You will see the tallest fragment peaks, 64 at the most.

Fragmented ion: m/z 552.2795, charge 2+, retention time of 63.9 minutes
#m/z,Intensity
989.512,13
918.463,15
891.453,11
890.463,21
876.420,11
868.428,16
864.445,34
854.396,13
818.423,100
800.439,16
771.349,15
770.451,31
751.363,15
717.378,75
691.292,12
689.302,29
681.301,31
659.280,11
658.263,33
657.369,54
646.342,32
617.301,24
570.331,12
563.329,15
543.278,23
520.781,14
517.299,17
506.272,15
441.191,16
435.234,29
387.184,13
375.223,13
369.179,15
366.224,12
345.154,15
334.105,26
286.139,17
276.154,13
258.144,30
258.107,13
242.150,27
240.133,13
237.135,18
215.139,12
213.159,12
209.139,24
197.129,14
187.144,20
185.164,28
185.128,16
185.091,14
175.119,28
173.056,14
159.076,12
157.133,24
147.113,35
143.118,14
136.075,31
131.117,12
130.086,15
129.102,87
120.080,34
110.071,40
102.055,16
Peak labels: 175.119 y1, 570.331 y5, 657.369 y6, 770.451 y7, 334.105 b3, 159.076 a2, 543.278 precursor-H2O²⁺
Putative IDs:
1. DAM[Oxidation]ISALNPR, 90%
Mods: oxidation on M3
Chemical formula: C45H78N14O16S
Error: +0.3 ppm
Matched intensity: 13%
Backbone bonds with an ion: 4 of 9
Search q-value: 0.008
Order not fixed by the main ion series: D1-M3, A6-P9

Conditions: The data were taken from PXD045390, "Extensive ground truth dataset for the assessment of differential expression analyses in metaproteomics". Proteolysis: trypsin. Spectra from Orbitrap Exploris 480, fragmentation method HCD.